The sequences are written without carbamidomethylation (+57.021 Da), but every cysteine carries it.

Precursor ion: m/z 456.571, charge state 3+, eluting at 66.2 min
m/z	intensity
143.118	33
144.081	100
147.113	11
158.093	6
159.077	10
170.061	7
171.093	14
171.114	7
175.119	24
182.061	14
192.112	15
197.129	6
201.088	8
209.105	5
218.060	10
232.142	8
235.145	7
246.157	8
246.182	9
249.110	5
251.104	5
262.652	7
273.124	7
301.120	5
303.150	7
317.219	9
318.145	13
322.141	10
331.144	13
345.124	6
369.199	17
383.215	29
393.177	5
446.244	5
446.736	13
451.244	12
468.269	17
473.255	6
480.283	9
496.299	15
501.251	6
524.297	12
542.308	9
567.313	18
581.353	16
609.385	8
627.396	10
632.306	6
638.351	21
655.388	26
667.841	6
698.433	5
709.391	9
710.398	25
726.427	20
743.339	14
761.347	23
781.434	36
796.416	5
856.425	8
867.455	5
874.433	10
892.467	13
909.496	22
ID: GLCGIASAASYAVK [0.99]
Chemical formula: C59H98N16O19S
Calculated monoisotopic mass: 1366.6915 Da
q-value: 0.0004
Source protein: Granulins domain-containing protein (CHLRE_05g247851v5, A8I5R9)
Protein positions: 337-350
Organism: Chlamydomonas reinhardtii
Neutral mass: 1366.691 Da
Peak labels: 143.118 is a2, 147.113 is y1, 171.114 is b2, 246.182 is y2, 303.150 is a3, 317.219 is y3, 331.144 is b3, 473.255 is a5, 480.283 is y4, 501.251 is b5, 567.313 is y5, 638.351 is y6, 709.391 is y7, 796.416 is y8, 867.455 is y9

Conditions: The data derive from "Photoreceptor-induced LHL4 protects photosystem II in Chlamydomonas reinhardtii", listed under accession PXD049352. Sample organism: Chlamydomonas reinhardtii. The protein sample was treated with trypsin for digestion. Data acquired on Orbitrap Exploris 480.